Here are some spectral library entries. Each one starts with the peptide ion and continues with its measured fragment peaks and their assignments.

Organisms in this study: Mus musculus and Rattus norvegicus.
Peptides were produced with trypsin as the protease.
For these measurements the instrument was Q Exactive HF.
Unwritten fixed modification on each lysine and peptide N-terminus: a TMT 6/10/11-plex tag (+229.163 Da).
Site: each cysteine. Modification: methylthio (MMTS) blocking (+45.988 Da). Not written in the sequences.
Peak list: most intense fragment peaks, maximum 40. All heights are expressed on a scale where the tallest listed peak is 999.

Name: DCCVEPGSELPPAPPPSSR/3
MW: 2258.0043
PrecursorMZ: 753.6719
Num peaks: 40
120.080 96
136.075 107
141.101 234 int. PA-28
155.081 153 int. PG
169.096 224 int. PA
175.118 133 y1
185.091 104 int. PS
186.152 94
188.159 95
195.112 118 int. PP
224.102 143
230.169 999 intact tag
266.148 133 int. PPA
298.138 94
320.672 221 y6^2
345.195 197 b1
353.143 163
371.154 100 int. EPGS
376.274 319
446.233 94 y4
453.243 471 y9^2
494.192 151 b2
543.286 143 y5
546.378 140
595.429 773
615.192 156 a3
631.335 176
640.337 328 y6
643.187 215 b3
714.261 146 a4
723.940 203
742.254 187 b4
749.472 102
785.504 274
808.427 303 y8
871.297 660 b5
905.479 646 y9
1082.637 118
1241.446 189 b9
1354.529 94 b10
Reliability: 99%

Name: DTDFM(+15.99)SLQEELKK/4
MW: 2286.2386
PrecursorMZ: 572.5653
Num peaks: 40
120.080 412 Imm-F
136.075 389
165.054 86
173.127 105
182.080 167
188.159 68
193.096 92
230.169 726 intact tag
239.101 113
273.211 73
301.242 73
329.237 150
345.195 105 b1
367.267 79 y2^2
376.273 320 y1
423.809 93 y3^2
428.188 71
462.700 65
463.202 72
488.331 213 y4^2
492.300 85
552.852 374 y5^2
560.265 74
561.268 999 b3
606.361 66
607.326 117
607.877 102 y6-18^2
608.370 228 y6-17^2
616.881 656 y6^2
657.374 108
664.346 329
673.923 65
680.341 99 a4
708.336 607 b4
716.938 239 y8^2
777.430 136
855.373 72 b5
905.489 95
924.392 106 b6-18
942.404 103 b6
Reliability: 99%